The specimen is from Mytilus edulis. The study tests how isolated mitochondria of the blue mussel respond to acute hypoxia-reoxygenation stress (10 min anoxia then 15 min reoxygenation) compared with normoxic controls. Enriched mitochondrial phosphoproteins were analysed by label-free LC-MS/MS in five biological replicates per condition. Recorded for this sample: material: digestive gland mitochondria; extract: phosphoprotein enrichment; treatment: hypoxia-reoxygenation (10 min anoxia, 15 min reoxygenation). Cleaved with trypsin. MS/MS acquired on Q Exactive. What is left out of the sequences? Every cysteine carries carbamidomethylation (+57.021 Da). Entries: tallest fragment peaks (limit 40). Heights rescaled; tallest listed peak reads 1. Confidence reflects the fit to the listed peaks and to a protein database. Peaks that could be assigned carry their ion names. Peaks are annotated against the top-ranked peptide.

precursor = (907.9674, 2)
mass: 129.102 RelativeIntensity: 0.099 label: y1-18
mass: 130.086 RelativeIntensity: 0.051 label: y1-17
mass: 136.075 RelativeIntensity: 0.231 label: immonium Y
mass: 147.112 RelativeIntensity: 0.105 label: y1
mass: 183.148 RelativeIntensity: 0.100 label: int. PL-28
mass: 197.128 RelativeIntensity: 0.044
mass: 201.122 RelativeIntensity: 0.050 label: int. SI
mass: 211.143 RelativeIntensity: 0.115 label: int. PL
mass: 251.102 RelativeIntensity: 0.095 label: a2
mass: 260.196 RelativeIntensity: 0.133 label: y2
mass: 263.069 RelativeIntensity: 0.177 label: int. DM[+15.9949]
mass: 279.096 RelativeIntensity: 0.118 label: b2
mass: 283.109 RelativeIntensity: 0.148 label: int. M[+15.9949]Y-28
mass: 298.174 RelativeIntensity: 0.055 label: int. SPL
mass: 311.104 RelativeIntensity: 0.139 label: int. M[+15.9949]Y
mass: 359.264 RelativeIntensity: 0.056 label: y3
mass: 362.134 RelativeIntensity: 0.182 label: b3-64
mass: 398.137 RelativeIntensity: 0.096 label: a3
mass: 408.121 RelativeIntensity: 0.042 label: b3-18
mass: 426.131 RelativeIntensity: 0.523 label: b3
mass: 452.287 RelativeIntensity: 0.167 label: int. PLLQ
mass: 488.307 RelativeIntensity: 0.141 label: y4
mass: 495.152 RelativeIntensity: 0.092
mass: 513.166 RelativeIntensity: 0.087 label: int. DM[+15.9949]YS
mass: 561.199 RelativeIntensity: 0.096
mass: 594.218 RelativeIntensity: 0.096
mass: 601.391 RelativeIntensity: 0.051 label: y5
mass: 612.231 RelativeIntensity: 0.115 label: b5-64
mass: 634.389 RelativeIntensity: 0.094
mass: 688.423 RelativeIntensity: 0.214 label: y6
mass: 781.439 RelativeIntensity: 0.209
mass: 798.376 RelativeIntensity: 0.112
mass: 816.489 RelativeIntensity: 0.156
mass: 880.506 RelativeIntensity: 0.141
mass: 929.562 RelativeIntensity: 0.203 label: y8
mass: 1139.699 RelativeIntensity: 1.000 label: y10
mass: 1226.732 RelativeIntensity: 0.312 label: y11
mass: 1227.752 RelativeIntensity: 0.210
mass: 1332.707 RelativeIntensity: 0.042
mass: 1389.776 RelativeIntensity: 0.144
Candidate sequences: {"YDM[+15.9949]YSPLLQSIEVLK": 0.99}
Mods: oxidation on M3; Calculated mass: 1813.9172 Da; Error: +1.7 ppm; Bonds covered: 11 of 14; Protein match: Large ribosomal subunit protein bL19m (MEDL_9361, A0A8S3QL13); Location: 160-174; Measured neutral mass: 1813.920 Da